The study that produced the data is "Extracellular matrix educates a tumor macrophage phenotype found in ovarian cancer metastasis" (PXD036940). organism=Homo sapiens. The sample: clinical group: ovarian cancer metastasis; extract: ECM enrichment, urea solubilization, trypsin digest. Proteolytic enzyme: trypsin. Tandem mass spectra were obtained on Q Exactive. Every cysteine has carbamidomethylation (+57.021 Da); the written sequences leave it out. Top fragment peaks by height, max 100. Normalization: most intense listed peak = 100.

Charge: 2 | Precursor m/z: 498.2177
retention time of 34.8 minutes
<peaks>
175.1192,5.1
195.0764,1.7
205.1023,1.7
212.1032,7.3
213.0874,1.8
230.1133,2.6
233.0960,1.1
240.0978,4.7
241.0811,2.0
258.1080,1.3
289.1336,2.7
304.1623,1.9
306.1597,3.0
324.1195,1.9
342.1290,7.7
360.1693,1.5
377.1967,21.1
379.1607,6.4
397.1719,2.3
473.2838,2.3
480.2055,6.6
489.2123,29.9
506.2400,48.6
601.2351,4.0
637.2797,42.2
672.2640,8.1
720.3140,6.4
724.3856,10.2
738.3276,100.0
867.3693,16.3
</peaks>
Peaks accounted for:
y(1)+ +R: 175.1192
y(2)+ +M: 306.1597
y(3)+ +A: 377.1967
y(4)+ +E: 506.2400
y(5)+ +M: 637.2797
y(6)+ +T: 738.3276
y(7)+ +E: 867.3693
b(2)+ +QE: 258.1080
y(2)-NH3+: 289.1336
y(3)-NH3+: 360.1693
y(6)-H2O+: 720.3140
b(2)-H2O+: 240.0978
b(2)-NH3+: 241.0811
b(3)-NH3+: 342.1290
b(5)-H2O+: 601.2351
b(6)-H2O+: 672.2640
a(2)+: 230.1133
parent-H2O++: 489.2123
int TM-CO: 205.1023
int TM: 233.0960
Suggested sequence: QETMEAMR
ID confidence: 99%
Mods: none
Chemical formula: C38H66N12O15S2
Error: -0.4 ppm
Precursor neutral mass: 994.421 Da
Termini: one end was not made by the enzyme
Stretches of unproven order: none